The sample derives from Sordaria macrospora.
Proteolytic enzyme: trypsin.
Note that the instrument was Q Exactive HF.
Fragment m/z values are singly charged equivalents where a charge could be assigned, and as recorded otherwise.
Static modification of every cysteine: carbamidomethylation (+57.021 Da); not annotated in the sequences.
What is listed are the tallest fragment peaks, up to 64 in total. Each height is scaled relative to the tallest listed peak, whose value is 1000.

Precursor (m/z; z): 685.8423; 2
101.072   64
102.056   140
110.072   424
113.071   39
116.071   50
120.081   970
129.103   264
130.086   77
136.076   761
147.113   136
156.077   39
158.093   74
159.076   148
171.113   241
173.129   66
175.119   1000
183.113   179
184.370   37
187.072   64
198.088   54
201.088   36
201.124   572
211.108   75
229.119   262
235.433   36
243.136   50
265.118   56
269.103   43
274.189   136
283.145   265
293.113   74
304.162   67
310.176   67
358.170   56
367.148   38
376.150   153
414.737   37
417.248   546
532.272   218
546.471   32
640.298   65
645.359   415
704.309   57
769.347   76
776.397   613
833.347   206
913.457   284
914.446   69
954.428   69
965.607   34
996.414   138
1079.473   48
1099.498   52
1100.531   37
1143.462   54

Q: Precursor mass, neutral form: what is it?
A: In daltons, 1369.670, from (m/z − 1.00728) × 2.

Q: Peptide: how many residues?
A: Length: 12 residues.

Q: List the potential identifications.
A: IGTGEHMLDLER
Certainty: 0.99

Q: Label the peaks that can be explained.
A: 102.056 = imm(E), 110.072 = imm(H), 158.093 = y(1)-NH3, 159.076 = internal-GT, 171.113 = b(2), 175.119 = y(1), 187.072 = internal-GE, 201.124 = internal-LD-CO, 229.119 = internal-LD, 243.136 = internal-LE, 304.162 = y(2), 417.248 = y(3), 532.272 = y(4), 645.359 = y(5), 776.397 = y(6), 913.457 = y(7), 954.428 = b(9)

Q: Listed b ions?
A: b2 and b9.

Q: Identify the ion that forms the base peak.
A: The peak at m/z 175.119 comes from y(1), that is, the last residue (R), charge 1+.

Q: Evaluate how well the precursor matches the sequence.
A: The m/z calculates to 685.8403, so the error is +3.0 ppm.